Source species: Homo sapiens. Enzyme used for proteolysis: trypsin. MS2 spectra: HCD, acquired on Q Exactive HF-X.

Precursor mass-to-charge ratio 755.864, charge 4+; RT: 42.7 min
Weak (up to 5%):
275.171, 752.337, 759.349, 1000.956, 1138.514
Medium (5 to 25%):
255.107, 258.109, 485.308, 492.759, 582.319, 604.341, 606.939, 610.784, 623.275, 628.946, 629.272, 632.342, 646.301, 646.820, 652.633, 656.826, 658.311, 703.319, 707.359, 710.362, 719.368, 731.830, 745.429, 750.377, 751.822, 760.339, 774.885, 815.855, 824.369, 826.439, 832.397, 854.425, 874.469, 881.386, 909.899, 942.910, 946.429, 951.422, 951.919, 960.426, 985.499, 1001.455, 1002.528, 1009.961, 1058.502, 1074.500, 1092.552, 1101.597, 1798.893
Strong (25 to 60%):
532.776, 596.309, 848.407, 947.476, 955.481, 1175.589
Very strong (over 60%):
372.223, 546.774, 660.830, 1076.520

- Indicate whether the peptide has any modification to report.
  Yes. Modification list: oxidation on M25.

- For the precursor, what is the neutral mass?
  That works out to 3019.427 Da: (m/z − 1.00728) × 4.

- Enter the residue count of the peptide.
  Peptide length = 30 residues.

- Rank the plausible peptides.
  1. GRGGPPGQFHDNANGGQNGTVQEIM[+15.9949]IPAGK (almost certain, 99%)

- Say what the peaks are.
  275.17 is y3; 372.22 is y4; 485.31 is y5; 492.76 is y9-H2O^2+; 606.94 is b19^3+; 610.78 is b12^2+; 632.34 is y6; 646.30 is b13^2+; 703.32 is b14^2+; 707.36 is b8; 731.83 is b15^2+; 745.43 is y7; 751.82 is b16-NH3^2+; 759.35 is b23^3+; 760.34 is b16^2+; 815.86 is b17-NH3^2+; 824.37 is b17^2+; 854.43 is b9; 874.47 is y8; 881.39 is b18^2+; 909.90 is b19^2+; 951.42 is b20-H2O^2+; 951.92 is b20-NH3^2+; 960.43 is b20^2+; 985.50 is y9-NH3; 1000.96 is b21-H2O^2+; 1001.46 is b21-NH3^2+; 1002.53 is y9; 1009.96 is b21^2+; 1101.60 is y10; 1138.51 is b23^2+
Probably mixed in: LQRDLEAEHVEVEDTTLNR (3+, m/z 756.38): 604.34 is y5; 719.37 is y6; 826.44 is b7; 848.41 is y7; 947.48 is y8; 955.48 is b8; 1076.52 is y9; 1175.59 is y10